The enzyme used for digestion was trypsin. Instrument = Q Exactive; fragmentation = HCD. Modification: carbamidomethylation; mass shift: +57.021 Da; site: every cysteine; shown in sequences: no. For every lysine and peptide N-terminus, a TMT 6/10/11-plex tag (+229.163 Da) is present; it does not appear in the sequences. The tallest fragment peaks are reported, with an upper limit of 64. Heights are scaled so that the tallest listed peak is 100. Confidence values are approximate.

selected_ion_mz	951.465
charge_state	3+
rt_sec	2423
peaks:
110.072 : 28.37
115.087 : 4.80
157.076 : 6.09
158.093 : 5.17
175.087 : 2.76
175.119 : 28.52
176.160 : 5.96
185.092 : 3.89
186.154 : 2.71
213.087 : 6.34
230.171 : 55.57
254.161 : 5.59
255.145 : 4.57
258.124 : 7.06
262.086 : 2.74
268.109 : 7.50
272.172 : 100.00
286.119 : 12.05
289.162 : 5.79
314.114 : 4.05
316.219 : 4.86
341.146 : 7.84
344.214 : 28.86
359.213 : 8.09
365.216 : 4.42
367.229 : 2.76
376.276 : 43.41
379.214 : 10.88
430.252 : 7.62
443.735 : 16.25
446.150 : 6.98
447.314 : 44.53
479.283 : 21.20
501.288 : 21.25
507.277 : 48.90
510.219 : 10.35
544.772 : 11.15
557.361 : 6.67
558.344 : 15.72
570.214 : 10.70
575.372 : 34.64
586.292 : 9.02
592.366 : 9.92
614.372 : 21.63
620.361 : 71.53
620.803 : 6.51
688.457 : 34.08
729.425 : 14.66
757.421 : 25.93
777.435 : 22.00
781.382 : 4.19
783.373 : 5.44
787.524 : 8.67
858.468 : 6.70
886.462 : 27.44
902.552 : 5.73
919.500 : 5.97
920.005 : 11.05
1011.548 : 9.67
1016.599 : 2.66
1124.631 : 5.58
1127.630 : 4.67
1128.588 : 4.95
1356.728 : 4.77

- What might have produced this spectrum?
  {"NYLHEW[+15.9949]TCM[+15.9949]PDQNDVIQAK": "90%"}

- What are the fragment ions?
  376.276 → y1 +K
447.314 → y2 +A
575.372 → y3 +Q
688.457 → y4 +I
787.524 → y5 +V
902.552 → y6 +D
1016.599 → y7 +N
1356.728 → y10 +PDQ
344.214 → b1 +N
507.277 → b2 +Y
620.361 → b3 +L
757.421 → b4 +H
379.214 → b4^2
886.462 → b5 +E
443.735 → b5^2
544.772 → b6^2 +W[+15.9949]
557.361 → y3-18
558.344 → y3-17
1127.630 → y8-17
586.292 → b7-18^2
316.219 → a1
479.283 → a2
592.366 → a3
729.425 → a4
858.468 → a5
185.092 → int. PD-28
213.087 → int. PD
262.086 → int. TC
341.146 → int. PDQ
570.214 → int. PDQND
110.072 → H immonium
230.171 → cleaved tag

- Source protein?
  Nebulin (Neb, A0A571BF58), residues 4807 to 4825.

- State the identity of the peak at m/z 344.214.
  The peak at m/z 344.214 comes from b1, that is, the first residue (N), charge 1+.

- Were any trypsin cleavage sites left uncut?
  None present.